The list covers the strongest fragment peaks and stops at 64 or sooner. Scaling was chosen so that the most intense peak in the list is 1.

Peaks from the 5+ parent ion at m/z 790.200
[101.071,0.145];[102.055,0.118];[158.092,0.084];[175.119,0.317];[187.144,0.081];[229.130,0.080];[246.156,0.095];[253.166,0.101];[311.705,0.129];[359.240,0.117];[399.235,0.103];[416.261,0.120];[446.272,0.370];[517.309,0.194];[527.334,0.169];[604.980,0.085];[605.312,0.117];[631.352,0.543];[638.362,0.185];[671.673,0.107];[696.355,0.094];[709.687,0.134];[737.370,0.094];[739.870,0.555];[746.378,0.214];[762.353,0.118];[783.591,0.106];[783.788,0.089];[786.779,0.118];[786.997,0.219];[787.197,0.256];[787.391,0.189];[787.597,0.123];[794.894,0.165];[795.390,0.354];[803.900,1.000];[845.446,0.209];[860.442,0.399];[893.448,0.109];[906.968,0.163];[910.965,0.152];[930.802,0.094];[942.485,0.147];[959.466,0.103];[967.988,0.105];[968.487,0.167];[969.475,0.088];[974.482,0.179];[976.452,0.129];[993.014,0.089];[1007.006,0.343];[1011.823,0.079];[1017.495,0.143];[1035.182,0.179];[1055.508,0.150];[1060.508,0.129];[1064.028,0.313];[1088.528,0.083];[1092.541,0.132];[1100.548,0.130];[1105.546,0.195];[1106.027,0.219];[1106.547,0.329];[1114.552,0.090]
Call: LREKLQEEMLQREEAENTLQSFRQDVDNASLAR, firm, 99%
Modified residues: none; Chemical formula: C164H272N52O59S; Share of listed intensity explained: 73%; Cleavages seen: 23 of 32; Protein match: Vimentin (VIM, P08670); Residues: 185-217; Taxon: Homo sapiens; Observed mass: 3945.964 Da
Marked peaks:
803.900: y14^2+
739.870: y13^2+
631.352: y6
860.442: y15^2+
446.272: y4
795.390: y14-NH3^2+
1007.006: b16^2+
175.119: y1
1064.028: b17^2+
746.378: y7
845.446: y8
1105.546: b18-H2O^2+
517.309: y5
974.482: y25^3+
527.334: b4
968.487: y17^2+ iso1
794.894: y14-H2O^2+
906.968: b14^2+
910.965: y16^2+
1055.508: b17-NH3^2+
942.485: b15^2+
101.071: imm(Q)
1017.495: y26^3+
709.687: b17^3+
1060.508: y27^3+
311.705: b5-H2O^2+
102.055: imm(E)
359.240: y3
605.312: b14^3+ iso1
671.673: b16^3+
967.988: y17^2+
399.235: b3
959.466: y17-NH3^2+
253.166: b2-NH3
246.156: y2
930.802: y24^3+
696.355: y12^2+
1114.552: b18^2+
604.980: b14^3+
158.092: y1-NH3
1088.528: y10
229.130: y2-NH3

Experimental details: Sample from Homo sapiens. Conditions of this sample: material: peripheral blood mononuclear cells; treatment: inflammatory stimulation plus dexamethasone; extract: nuclear proteins; method: Q Exactive LC-MS/MS. Proteolytic enzyme: trypsin. MS/MS fragmentation: HCD.